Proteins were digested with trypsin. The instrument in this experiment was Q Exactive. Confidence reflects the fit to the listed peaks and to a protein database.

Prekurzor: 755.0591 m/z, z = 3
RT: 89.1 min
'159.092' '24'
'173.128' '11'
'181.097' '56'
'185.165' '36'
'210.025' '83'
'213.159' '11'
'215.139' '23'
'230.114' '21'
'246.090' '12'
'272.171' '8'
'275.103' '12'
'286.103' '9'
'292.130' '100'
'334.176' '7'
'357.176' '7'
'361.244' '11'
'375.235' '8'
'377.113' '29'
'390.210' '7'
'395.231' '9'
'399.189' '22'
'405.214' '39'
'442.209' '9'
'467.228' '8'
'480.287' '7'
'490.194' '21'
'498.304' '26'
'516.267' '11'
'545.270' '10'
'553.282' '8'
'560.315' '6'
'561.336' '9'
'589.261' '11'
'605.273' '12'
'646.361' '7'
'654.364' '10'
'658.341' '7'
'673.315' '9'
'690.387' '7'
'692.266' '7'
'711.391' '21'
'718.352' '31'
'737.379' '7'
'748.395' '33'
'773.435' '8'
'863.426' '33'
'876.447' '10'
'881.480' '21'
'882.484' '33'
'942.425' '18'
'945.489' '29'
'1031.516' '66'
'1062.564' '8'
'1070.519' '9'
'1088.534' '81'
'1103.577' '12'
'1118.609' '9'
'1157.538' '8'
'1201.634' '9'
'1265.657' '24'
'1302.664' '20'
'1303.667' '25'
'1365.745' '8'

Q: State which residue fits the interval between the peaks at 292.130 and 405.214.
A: That is a gap of 113.084, so it matches leucine or isoleucine (L/I) (residue mass 113.084).

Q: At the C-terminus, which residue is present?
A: Lysine, symbol K.

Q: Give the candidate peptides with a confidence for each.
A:
1. YQLLQDTVTLGPAN(deam)SYHTLK (99%)

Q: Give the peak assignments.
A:
292.130 b2
1088.534 y10
1031.516 y9
405.214 b3
863.426 y7
748.395 y6
498.304 y4
1303.667 y12 isotope
1302.664 y12
275.103 b2-NH3
516.267 y9²⁺
361.244 y3
1201.634 y11
1070.519 y10-H2O
1062.564 b9
480.287 y4-H2O
357.176 int LQD
646.361 b5